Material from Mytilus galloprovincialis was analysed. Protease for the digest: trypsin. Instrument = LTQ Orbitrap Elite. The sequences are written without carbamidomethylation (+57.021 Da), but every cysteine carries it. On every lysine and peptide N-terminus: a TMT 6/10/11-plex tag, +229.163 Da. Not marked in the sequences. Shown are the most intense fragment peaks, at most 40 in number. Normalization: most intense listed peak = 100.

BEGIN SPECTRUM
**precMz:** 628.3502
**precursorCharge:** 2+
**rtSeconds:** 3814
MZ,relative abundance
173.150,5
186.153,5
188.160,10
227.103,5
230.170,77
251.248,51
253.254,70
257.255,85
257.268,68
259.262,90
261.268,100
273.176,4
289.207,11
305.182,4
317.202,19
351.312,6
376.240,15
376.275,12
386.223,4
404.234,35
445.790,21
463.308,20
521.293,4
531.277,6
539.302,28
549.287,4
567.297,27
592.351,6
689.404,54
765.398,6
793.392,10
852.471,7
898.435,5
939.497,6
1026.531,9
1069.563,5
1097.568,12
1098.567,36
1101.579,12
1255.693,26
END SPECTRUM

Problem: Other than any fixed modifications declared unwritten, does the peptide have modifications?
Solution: None to report.

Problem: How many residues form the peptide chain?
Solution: 7 residues long.

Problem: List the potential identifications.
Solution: {"SSYPESK": "very high, 99%"}

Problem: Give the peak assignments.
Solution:
tag ion 230.170
a1 289.207
b1 317.202
a2 376.240
y1 376.275
b2-H2O 386.223
b2 404.234
y2 463.308
a3 539.302
b3-H2O 549.287
b3 567.297
y3 592.351
y4 689.404
a5 765.398
b5 793.392
y5 852.471
y6 939.497
precursor 1255.693

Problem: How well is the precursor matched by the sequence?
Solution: A theoretical m/z of 628.3504 puts the error at -0.3 ppm.

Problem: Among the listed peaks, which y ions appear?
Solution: y1, y2, y3, y4, y5 and y6.

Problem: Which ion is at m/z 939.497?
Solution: m/z 939.497 is assigned as y6, that is, the last 6 residues (SYPESK), charge 1+.

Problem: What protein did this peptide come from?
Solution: beta-N-acetylhexosaminidase (MGAL_10B016624, A0A8B6DL57), residues 472 to 478.